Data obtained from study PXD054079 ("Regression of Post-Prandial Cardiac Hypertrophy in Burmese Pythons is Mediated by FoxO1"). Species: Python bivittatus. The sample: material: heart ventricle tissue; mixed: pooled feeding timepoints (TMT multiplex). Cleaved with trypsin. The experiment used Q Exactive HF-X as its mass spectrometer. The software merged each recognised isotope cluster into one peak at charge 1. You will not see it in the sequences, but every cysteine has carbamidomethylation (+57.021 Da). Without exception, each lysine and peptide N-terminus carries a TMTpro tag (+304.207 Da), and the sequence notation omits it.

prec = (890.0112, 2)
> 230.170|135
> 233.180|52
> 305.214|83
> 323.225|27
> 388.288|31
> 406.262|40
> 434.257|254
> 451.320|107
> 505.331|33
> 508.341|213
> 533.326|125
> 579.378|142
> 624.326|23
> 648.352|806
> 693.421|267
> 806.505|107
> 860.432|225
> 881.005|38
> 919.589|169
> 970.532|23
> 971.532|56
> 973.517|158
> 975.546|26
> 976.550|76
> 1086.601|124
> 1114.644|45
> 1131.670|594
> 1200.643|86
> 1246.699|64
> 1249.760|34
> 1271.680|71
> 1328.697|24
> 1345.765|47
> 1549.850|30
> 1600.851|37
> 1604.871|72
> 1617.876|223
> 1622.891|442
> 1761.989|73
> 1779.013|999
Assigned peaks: y(1) +K (451.320), y(2) +G (508.341), y(3) +A (579.378), y(4) +N (693.421), y(5) +I (806.505), y(6) +L (919.589), y(8) +PD (1131.670), y(9) +D (1246.699), y(10) +V (1345.765), b(1) +E (434.257), b(2) +V (533.326), b(3) +D (648.352), b(5) +PD (860.432), b(6) +L (973.517), b(7) +I (1086.601), b(8) +N (1200.643), b(9) +A (1271.680), b(10) +G (1328.697), y(8)-NH3 (1114.644), a(1) (406.262), a(2) (505.331), precursor-H2O++ (881.005), precursor (1779.013), cleaved tag (305.214)
Peptide: EVDPDLINAGK
Probability: 0.99
Mass error: +0.4 ppm
Species: Python bivittatus
Precursor neutral mass: 1778.008 Da